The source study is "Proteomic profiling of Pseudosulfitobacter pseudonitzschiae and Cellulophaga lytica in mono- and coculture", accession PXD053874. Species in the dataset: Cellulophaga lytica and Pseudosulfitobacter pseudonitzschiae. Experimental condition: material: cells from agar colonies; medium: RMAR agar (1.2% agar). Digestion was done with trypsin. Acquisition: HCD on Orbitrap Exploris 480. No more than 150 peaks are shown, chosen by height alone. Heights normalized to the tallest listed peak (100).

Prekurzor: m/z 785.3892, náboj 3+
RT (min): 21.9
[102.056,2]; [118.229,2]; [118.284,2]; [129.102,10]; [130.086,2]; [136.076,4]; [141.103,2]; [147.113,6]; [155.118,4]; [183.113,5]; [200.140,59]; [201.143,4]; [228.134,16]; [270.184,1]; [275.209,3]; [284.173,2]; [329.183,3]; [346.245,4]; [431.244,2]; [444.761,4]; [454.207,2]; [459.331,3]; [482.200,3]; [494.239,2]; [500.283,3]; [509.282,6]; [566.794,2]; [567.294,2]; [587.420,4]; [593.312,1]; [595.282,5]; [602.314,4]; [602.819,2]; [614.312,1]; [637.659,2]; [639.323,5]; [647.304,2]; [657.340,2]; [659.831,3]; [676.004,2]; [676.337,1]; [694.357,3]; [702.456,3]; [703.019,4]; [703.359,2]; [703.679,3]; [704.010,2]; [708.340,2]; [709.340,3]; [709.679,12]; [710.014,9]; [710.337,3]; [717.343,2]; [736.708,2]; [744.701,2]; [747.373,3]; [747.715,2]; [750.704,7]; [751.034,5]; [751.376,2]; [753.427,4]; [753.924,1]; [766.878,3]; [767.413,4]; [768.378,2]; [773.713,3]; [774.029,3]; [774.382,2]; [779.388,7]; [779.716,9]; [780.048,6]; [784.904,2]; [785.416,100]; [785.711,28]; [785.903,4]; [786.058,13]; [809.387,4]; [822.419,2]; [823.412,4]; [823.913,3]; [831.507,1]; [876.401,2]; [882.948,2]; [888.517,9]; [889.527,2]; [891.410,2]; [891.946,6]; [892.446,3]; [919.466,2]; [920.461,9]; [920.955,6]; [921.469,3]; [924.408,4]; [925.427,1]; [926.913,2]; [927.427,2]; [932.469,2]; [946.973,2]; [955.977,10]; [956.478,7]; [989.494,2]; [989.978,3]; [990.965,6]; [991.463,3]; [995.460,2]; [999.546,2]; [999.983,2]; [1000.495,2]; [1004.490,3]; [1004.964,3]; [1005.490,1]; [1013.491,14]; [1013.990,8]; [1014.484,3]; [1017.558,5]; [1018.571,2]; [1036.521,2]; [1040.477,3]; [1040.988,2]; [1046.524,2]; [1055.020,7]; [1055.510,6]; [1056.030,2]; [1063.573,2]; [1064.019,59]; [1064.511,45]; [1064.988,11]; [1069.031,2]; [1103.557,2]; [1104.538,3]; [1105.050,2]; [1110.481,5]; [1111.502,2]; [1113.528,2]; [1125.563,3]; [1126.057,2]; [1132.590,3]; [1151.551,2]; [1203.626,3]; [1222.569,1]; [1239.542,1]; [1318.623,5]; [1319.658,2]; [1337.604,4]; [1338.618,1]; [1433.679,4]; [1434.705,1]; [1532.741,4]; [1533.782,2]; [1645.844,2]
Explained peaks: 147.11 (y1+ +K), 275.21 (y2+ +K), 346.25 (y3+ +A), 459.33 (y4+ +I), 587.42 (y5+ +K), 702.46 (y6+ +D), 831.51 (y7+ +E), 888.52 (y8+ +G), 444.76 (y8++), 1017.56 (y9+ +E), 509.28 (y9++), 1132.59 (y10+ +D), 566.79 (y10++), 1203.63 (y11+ +A), 602.31 (y11++), 659.83 (y12++ +D), 1433.68 (y13+ +D), 717.34 (y13++), 1532.74 (y14+ +V), 766.88 (y14++), 1645.84 (y15+ +L), 823.41 (y15++), 891.95 (y16++ +H), 920.46 (y17++ +G), 955.98 (y18++ +A), 1013.49 (y19++ +D), 1064.02 (y20++ +T), 709.68 (y20+++), 747.37 (y21+++ +I), 228.13 (b2+ +NI), 329.18 (b3+ +T), 822.42 (b8+), 1036.52 (b10+ +VD), 1151.55 (b11+ +D), 1222.57 (b12+ +A), 1337.60 (b13+ +D), 1004.96 (b19++), 1040.48 (b20++ +A), 1104.54 (b21++ +K), 129.10 (y1-H2O+), 130.09 (y1-NH3+), 999.55 (y9-H2O+), 500.28 (y9-H2O++), 593.31 (y11-H2O++), 708.34 (y13-H2O++), 882.95 (y16-H2O++), 946.97 (y18-H2O++), 1004.49 (y19-H2O++), 1055.02 (y20-H2O++), 200.14 (a2+), 779.39 (parent-H2O+++), 102.06 (imm(E)), 201.14 (a2+ M+1), 567.29 (y10++ M+1), 602.82 (y11++ M+1), 710.01 (y20+++ M+1), 779.72 (parent-H2O+++ M+1), 780.05 (parent-H2O+++ M+2), 823.91 (y15++ M+1), 889.53 (y8+ M+1), 892.45 (y16++ M+1), 920.96 (y17++ M+1), 956.48 (y18++ M+1), 1013.99 (y19++ M+1), 1014.48 (y19++ M+2), 1040.99 (b20++ M+1), 1064.51 (y20++ M+1), 1338.62 (b13+ M+1)
Putative IDs:
1) NITDAGHLVDDADEGEDKIAKK 99%
Calculated mass: 2353.1397 Da
Explained intensity: 56%
From protein: Cysteine--tRNA ligase (cysS, F0RGD0)
Protein positions: 73-94
Precursor neutral mass: 2353.146 Da